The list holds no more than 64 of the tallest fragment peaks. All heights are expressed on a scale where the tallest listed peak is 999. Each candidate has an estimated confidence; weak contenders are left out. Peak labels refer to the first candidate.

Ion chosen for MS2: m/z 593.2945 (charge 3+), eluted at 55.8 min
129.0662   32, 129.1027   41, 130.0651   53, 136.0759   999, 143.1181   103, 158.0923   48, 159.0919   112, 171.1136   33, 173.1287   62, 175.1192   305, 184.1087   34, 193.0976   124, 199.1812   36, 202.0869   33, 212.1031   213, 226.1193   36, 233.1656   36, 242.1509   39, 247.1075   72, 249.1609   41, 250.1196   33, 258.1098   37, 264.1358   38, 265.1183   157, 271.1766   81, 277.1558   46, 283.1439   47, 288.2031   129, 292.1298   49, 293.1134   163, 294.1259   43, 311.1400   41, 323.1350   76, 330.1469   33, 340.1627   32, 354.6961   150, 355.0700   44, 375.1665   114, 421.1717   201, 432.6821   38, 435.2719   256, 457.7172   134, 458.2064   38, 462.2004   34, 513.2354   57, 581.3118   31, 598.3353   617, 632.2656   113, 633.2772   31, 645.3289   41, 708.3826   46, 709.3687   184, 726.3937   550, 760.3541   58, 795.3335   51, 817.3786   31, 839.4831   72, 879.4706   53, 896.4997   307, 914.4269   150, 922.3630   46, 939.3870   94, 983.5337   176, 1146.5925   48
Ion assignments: 175.12 (y1) | 288.20 (y2) | 435.27 (y3) | 598.34 (y4) | 726.39 (y5) | 839.48 (y6) | 896.50 (y7) | 983.53 (y8) | 1146.59 (y9) | 293.11 (b2) | 421.17 (b3) | 632.27 (b5) | 795.33 (b6) | 939.39 (b8) | 158.09 (y1-NH3) | 271.18 (y2-NH3) | 581.31 (y4-NH3) | 709.37 (y5-NH3) | 879.47 (y7-NH3) | 922.36 (b8-NH3) | 265.12 (a2) | 143.12 (int GL-CO) | 171.11 (int GL) | 184.11 (int PN-CO) | 212.10 (int PN) | 226.12 (int QP) | 242.15 (int LQ) | 258.11 (int EQ) | 264.14 (int QY-CO) | 283.14 (int YF-CO) | 292.13 (int QY) | 311.14 (int YF) | 340.16 (int QPN) | 375.17 (int PNY) | 462.20 (int PNYS) | 136.08 (immonium Y)
First choice: YEQPNYSGLQYFLR
How sure: very high, 99%
PTMs: none; Calculated monoisotopic mass: 1776.8471 Da; Mass error: +8.2 ppm; Backbone bonds with an ion: 11 of 13; Measured neutral mass: 1776.862 Da; Termini: one end was not made by the enzyme

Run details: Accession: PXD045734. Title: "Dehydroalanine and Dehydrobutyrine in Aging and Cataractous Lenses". The sample comes from Homo sapiens. Sample conditions: material: lens fiber cells; extract: urea-insoluble fraction; lens region: inner nucleus. Enzyme used for proteolysis: trypsin. Which instrument and fragmentation? Q Exactive and HCD.